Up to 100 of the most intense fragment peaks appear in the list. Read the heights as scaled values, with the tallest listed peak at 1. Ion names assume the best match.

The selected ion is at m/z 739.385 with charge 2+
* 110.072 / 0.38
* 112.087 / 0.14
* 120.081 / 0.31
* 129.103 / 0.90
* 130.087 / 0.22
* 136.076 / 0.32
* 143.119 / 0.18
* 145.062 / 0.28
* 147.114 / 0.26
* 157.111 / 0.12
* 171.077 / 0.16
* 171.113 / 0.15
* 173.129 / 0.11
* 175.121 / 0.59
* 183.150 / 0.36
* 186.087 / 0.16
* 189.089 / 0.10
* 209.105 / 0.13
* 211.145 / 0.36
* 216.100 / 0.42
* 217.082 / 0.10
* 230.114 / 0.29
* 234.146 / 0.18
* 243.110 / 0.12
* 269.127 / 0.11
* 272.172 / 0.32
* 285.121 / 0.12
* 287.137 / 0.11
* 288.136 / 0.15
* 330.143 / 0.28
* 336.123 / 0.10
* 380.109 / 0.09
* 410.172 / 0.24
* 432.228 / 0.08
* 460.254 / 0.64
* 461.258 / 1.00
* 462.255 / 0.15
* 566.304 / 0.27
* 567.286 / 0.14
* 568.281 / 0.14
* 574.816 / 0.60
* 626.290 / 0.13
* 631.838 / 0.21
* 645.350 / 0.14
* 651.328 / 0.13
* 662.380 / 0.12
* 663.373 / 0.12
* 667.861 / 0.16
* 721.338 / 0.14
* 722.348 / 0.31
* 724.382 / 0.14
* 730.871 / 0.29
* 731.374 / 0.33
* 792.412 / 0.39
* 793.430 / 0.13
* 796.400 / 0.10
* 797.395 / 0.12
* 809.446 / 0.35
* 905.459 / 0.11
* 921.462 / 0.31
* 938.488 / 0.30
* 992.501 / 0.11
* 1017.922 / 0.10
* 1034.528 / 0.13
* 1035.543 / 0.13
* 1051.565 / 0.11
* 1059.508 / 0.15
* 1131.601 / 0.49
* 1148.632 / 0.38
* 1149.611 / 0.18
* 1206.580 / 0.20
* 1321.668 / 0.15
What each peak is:
574.816  y9++
175.121  y1+
1131.601  y9-NH3+
216.100  b3+
792.412  y6-NH3+
1148.632  y9+
211.145  internal PL
183.150  internal PL-CO
809.446  y6+
731.374  p-NH3++ 13C
272.172  y2+
136.076  immonium Y
120.081  immonium F
921.462  y7-NH3+
938.488  y7+
730.871  p-NH3++
330.143  b4+
145.062  b2+
566.304  y9-NH3++
410.172  b5-NH3+
631.838  y10++
1206.580  b11+
186.087  internal AN
112.087  immonium R-NH3
645.350  y5-NH3+
243.110  internal GAN
662.380  y5+
157.111  y1-H2O+
1051.565  y8+
Proposed sequence: SGANPLEFYARPR - 99%
Elemental formula: C66H100N20O19
Theoretical neutral mass: 1476.7474 Da
Cleavages seen: 9 of 12
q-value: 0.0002
Protein match: Small ribosomal subunit protein bS18m (RSM18, P40033)
Species: Saccharomyces cerevisiae
Order not fixed by the main ion series: S1-G2, Y9-R11

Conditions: This sample is of Saccharomyces cerevisiae origin. Recorded for this sample: material: mitochondria; genotype: fmp40 deletion; method: Orbitrap Exploris 480, DDA positive mode. The protease used was trypsin. Fragmentation: HCD.